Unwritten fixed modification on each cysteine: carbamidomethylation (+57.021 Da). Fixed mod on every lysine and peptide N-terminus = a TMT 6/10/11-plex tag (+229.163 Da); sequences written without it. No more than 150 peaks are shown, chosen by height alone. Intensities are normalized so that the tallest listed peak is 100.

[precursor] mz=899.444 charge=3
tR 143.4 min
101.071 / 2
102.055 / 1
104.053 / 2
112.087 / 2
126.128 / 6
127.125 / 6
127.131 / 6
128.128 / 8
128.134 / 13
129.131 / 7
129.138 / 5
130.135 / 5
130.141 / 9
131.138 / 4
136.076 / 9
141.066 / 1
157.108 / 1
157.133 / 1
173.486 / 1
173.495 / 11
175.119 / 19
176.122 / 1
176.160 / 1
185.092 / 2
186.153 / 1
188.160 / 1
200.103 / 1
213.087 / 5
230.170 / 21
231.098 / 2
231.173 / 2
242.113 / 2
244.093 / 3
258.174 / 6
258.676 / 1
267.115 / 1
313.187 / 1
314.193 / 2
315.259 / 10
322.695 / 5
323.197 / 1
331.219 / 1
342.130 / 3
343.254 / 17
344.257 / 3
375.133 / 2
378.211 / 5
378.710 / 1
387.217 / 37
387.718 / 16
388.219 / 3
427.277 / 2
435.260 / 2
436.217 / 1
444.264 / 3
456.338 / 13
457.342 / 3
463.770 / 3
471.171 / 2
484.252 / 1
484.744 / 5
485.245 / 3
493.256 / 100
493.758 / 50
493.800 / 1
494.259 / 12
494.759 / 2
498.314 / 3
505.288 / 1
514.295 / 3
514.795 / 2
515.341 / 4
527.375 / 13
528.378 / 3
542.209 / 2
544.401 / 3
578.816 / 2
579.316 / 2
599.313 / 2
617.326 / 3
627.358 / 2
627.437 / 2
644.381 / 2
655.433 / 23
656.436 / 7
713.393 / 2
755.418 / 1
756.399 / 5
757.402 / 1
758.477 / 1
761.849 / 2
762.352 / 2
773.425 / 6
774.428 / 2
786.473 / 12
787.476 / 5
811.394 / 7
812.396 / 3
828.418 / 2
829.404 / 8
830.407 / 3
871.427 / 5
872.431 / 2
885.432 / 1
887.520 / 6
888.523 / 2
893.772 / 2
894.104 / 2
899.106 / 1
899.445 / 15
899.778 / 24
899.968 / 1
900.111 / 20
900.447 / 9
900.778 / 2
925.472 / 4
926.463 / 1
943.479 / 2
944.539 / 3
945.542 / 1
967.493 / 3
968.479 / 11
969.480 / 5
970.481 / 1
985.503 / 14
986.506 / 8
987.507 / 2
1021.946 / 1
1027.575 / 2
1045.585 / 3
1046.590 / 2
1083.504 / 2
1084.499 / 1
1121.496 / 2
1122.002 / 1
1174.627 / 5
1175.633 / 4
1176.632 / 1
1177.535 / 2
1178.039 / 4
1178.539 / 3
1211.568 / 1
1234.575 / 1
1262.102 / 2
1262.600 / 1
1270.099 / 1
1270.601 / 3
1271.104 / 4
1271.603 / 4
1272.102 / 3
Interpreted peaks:
y1+: 175.119
y2+: 331.219
y4+: 515.341
y4++: 258.174
y5+: 644.381
y5++: 322.695
y6+: 773.425
y6++: 387.217
y8+: 985.503
y8++: 493.256
y12++: 761.849
y20++: 1177.535
b1+: 343.254
b2+: 456.338
b3+: 527.375
b4+: 655.433
b5+: 786.473
b6+: 887.520
b7+: 944.539
b8+: 1045.585
b9+: 1174.627
y1-H2O+: 157.108
y2-NH3+: 314.193
y3-NH3+: 427.277
y4-NH3+: 498.314
y5-NH3+: 627.358
y6-H2O+: 755.418
y6-NH3+: 756.399
y6-H2O++: 378.211
y7-NH3+: 871.427
y7-NH3++: 436.217
y8-H2O+: 967.493
y8-NH3+: 968.479
y8-H2O++: 484.252
y8-NH3++: 484.744
y9-NH3+: 1083.504
y10-NH3+: 1211.568
b8-H2O+: 1027.575
a1+: 315.259
a4+: 627.437
a5+: 758.477
p-NH3+++: 893.772
p+++: 899.445
int. DP-CO: 185.092
int. AQ: 200.103
int. DP: 213.087
int. TE: 231.098
int. QD: 244.093
int. LAQ: 313.187
int. PDE: 342.130
int. MQD: 375.133
int. PDEE: 471.171
int. PDEEA: 542.209
imm(Q): 101.071
imm(E): 102.055
imm(M): 104.053
imm(R-NH3): 112.087
imm(Y): 136.076
cleaved tag: 230.170
reporter ion: 126.128
reporter ion: 127.125
reporter ion: 127.131
reporter ion: 128.128
reporter ion: 128.134
reporter ion: 129.131
reporter ion: 129.138
reporter ion: 130.135
reporter ion: 130.141
reporter ion: 131.138
y1+ M+1: 176.122
cleaved tag M+1: 231.173
y4++ M+1: 258.676
y5++ M+1: 323.197
b1+ M+1: 344.257
y6-H2O++ M+1: 378.710
y6++ M+1: 387.718
y6++ M+2: 388.219
b2+ M+1: 457.342
y8-NH3++ M+1: 485.245
y8++ M+1: 493.758
y8++ M+2: 494.259
y8++ M+3: 494.759
b3+ M+1: 528.378
b4+ M+1: 656.436
y6-NH3+ M+1: 757.402
y12++ M+1: 762.352
y6+ M+1: 774.428
b5+ M+1: 787.476
y7-NH3+ M+1: 872.431
b6+ M+1: 888.523
p-NH3+++ M+1: 894.104
p+++ M+1: 899.778
p+++ M+2: 900.111
p+++ M+3: 900.447
b7+ M+1: 945.542
y8-NH3+ M+1: 969.480
y8-NH3+ M+2: 970.481
y8+ M+1: 986.506
y8+ M+2: 987.507
b8+ M+1: 1046.590
y9-NH3+ M+1: 1084.499
b9+ M+1: 1175.633
b9+ M+2: 1176.632
y20++ M+1: 1178.039
y20++ M+2: 1178.539
Top candidate: ILAQMTGTEYMQDPDEEALRR 99%
Modifications: only the fixed ones | Elemental formula: C111[13C]4H187N30[15N]O39S2 | Monoisotopic mass: 2695.3148 Da | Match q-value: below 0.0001

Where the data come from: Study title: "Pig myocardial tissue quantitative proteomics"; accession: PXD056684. Sample species: Sus scrofa domesticus. Sample conditions: strain: Large White; material: myocardial tissue. Protein digestion was performed with trypsin. The fragmentation method was HCD, and the measurements were made on Orbitrap Fusion.